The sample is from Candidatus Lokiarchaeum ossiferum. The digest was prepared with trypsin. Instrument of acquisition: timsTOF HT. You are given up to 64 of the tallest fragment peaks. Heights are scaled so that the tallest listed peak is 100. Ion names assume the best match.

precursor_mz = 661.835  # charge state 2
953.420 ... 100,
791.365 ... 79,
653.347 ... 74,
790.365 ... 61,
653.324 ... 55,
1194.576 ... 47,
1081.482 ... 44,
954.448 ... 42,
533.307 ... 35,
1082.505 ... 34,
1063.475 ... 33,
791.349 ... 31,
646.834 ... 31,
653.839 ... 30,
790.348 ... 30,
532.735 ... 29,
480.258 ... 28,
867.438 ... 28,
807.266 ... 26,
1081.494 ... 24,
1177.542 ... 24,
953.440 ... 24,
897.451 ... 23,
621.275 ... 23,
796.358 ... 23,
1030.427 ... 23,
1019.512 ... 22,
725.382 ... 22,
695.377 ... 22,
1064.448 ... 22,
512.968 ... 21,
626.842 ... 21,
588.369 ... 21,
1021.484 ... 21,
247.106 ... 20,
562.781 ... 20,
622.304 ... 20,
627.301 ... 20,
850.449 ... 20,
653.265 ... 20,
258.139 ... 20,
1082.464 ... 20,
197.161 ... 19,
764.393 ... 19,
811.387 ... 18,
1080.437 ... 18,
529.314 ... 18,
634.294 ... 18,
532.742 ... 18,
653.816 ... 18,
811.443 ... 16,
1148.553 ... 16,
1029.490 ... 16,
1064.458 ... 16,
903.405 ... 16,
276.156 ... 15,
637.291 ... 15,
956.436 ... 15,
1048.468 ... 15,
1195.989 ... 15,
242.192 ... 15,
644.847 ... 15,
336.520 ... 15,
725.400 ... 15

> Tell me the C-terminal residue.
Residue: lysine (K).

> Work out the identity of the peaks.
953.420 → y7
790.365 → y6
653.324 → p-NH3^2
1194.576 → y9
1081.482 → y8
533.307 → b4
1063.475 → y8-H2O
532.735 → y8-NH3^2
867.438 → b7-NH3
1177.542 → y9-NH3
627.301 → y5
1029.490 → b8-H2O
1064.458 → y8-NH3
276.156 → y2

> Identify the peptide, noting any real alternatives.
KLQYYTSYEK (99%)

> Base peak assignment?
At m/z 953.420 the ion is y7, which denotes the last 7 residues (YYTSYEK), charge 1+.